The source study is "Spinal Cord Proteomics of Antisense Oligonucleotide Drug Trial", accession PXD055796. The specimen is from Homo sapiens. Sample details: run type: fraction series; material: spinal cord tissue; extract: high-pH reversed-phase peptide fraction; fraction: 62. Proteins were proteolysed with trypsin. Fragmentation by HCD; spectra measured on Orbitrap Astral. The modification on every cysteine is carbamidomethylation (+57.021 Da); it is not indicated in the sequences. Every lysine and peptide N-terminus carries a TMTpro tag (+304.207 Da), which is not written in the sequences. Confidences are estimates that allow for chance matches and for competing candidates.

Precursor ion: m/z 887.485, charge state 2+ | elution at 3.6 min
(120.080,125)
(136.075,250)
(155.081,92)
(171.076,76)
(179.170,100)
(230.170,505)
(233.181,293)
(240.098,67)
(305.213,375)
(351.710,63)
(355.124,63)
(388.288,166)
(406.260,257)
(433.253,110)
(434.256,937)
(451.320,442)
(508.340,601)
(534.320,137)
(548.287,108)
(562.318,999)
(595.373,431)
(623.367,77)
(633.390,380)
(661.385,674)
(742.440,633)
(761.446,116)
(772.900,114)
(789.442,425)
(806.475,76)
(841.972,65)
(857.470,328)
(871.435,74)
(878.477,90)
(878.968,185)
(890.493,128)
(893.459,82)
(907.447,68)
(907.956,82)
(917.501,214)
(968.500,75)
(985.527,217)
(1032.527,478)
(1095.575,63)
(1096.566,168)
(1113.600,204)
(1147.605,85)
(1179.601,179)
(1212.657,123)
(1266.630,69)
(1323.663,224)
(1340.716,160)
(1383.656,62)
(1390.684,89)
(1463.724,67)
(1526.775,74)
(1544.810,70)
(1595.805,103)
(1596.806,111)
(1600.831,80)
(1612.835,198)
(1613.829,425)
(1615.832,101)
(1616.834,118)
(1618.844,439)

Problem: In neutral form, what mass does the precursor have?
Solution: The calculation (m/z − 1.00728) × 2 returns 1772.955 Da.

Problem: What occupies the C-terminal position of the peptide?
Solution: Lysine [K].

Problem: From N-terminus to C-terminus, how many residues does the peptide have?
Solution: The peptide is 10 residues long.

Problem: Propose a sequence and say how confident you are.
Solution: EQVQQDFSGK (prob. 99%)

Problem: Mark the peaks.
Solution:
Imm-F 120.08
cleaved tag 305.21
a1 406.26
b1 434.26
y1 451.32
y2 508.34
a2 534.32
y7-H2O^2 548.29
b2 562.32
y3 595.37
a3 633.39
b3 661.39
y4 742.44
a4 761.45
b4 789.44
y5 857.47
parent-H2O^2 878.48
parent-NH3^2 878.97
b5 917.50
y6-NH3 968.50
y6 985.53
b6 1032.53
y7-H2O 1095.58
y7-NH3 1096.57
b7 1179.60
y8 1212.66
b8 1266.63
b9 1323.66
y9 1340.72

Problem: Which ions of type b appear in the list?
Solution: b1, b2, b3, b4, b5, b6, b7, b8 and b9.

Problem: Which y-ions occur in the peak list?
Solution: y1, y2, y3, y4, y5, y6, y8 and y9.

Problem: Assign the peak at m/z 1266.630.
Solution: Peak m/z 1266.630 -> b8: the first 8 residues (EQVQQDFS), charge 1+.